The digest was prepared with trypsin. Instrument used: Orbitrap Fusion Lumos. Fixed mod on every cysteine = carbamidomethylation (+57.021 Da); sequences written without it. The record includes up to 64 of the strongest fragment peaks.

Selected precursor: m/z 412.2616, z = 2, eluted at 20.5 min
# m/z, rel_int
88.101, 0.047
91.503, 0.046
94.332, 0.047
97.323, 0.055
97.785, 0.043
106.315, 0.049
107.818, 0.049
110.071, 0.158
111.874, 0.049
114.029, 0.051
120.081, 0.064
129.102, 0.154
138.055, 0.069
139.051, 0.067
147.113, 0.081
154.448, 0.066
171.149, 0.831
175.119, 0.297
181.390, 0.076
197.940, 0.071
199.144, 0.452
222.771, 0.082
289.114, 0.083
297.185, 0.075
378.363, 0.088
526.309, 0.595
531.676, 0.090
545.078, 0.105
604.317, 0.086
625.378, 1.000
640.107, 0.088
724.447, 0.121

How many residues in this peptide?
A total of 7 residues.

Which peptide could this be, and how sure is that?
1. VVVLTHR: 0.98

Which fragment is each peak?
* 110.07 = imm(H)
* 171.15 = a2
* 175.12 = y1
* 199.14 = b2
* 526.31 = y4
* 625.38 = y5
* 724.45 = y6

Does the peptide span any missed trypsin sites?
Zero missed sites.